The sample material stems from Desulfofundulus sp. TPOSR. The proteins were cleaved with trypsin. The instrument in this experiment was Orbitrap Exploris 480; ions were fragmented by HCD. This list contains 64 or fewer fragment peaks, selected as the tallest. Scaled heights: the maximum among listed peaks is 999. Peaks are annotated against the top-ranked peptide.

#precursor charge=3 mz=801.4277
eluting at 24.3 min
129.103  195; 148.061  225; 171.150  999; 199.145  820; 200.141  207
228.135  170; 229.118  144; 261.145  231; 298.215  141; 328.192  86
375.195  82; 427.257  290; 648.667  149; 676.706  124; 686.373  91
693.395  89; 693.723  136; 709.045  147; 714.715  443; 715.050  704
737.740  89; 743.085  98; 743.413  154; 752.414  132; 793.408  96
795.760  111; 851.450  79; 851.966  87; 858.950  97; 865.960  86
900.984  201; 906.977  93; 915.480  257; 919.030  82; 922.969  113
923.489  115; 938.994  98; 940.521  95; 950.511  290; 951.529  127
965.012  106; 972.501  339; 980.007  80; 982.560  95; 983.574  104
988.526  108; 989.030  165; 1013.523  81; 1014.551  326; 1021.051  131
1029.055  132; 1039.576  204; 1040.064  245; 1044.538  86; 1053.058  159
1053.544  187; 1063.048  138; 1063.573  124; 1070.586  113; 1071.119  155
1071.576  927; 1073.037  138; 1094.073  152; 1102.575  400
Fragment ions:
| m/z | ion |
|---|---|
| 148.061 | y1 +E |
| 261.145 | y2 +I |
| 938.994 | y15^2 |
| 988.526 | y16^2 +V |
| 1102.575 | y18^2 +VE |
| 199.145 | b2 +VV |
| 298.215 | b3 +V |
| 427.257 | b4 +E |
| 983.574 | b9 |
| 900.984 | b15^2 |
| 950.511 | b16^2 +V |
| 1014.551 | b17^2 +Q |
| 1071.576 | b18^2 +N |
| 906.977 | y15-CH4SO^2 |
| 980.007 | y16-NH3^2 |
| 1044.538 | y17-NH3^2 |
| 1094.073 | y18-NH3^2 |
| 1063.048 | b18-NH3^2 |
| 171.150 | a2 |
| 795.760 | precursor-NH3^3 |
| 200.141 | internal QV-CO |
| 228.135 | internal QV |
| 229.118 | internal VE |
| 989.030 | y16^2+i |
Proposed peptide: VVVEVKSELEKM[Oxidation]REQVQNIE, probability 99%
PTMs: oxidation on M12 | Theoretical neutral mass: 2401.2523 Da | Precursor error: +3.7 ppm | Intensity explained: 51% | Neutral mass: 2401.261 Da | Order taken from the database: K6-L9, E10-Q15